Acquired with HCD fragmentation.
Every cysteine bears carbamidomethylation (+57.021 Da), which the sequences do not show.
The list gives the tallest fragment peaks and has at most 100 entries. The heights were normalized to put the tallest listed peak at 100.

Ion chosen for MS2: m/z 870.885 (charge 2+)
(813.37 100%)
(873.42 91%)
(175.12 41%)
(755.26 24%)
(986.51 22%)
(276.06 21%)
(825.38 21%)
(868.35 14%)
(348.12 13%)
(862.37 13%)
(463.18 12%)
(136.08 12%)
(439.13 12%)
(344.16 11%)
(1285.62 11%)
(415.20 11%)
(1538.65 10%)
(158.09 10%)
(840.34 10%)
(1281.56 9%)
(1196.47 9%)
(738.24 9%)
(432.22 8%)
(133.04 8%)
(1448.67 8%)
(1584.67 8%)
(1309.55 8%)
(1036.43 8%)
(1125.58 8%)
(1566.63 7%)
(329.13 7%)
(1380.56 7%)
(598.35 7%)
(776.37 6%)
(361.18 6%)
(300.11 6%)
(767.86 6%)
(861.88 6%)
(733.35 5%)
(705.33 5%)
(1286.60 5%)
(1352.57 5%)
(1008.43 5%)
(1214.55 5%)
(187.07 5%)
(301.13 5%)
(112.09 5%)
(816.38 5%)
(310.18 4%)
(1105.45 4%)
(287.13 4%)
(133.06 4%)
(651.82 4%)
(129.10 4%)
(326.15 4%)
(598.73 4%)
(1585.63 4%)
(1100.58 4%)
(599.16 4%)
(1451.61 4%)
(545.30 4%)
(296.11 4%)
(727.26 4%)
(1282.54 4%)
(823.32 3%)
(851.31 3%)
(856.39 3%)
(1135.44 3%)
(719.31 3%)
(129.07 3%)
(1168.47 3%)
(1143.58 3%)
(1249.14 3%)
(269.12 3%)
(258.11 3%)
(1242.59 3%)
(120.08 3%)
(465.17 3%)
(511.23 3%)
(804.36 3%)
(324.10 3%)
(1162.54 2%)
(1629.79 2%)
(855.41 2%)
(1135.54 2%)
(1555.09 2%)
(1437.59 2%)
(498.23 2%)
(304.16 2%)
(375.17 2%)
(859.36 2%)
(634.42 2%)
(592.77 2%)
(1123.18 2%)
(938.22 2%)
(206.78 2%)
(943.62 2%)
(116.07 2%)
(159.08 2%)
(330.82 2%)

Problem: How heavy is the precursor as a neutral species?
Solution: Subtract 1.00728 from the m/z and multiply the result by 2: 1739.755 Da.

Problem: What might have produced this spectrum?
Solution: DCYCRIPACIAGER, 0.99

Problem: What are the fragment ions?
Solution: immonium R-NH3 (112.09) | int(AG) (129.07) | immonium C(cam) (133.04) | immonium Y (136.08) | y1-NH3 (158.09) | int(GE-CO) (159.08) | y1 (175.12) | int(GE) (187.07) | int(AGE) (258.11) | b2 (276.06) | y2-NH3 (287.13) | int(CY-CO) (296.11) | y2 (304.16) | int(CY) (324.10) | int(PAC) (329.13) | y3-NH3 (344.16) | y3 (361.18) | y4-NH3 (415.20) | y4 (432.22) | b3 (439.13) | y5 (545.30) | b9 2+ (598.73) | b4 (599.16) | y11 2+ (651.82) | y6 (705.33) | b12 2+ (719.31) | a5 (727.26) | y12 2+ (733.35) | b5-NH3 (738.24) | b5 (755.26) | y7 (776.37) | y13-H2O 2+ (804.36) | y13 2+ (813.37) | a6 (840.34) | b6-NH3 (851.31) | y8-H2O (855.41) | y8-NH3 (856.39) | parent-H2O 2+ (861.88) | parent-NH3 2+ (862.37) | b6 (868.35) | y8 (873.42) | y9 (986.51) | a8 (1008.43) | b8 (1036.43) | y10-NH3 (1125.58) | a9 (1168.47) | b9 (1196.47) | a10 (1281.56) | y11-NH3 (1285.62) | b10 (1309.55) | b12 (1437.59) | y12-NH3 (1448.67)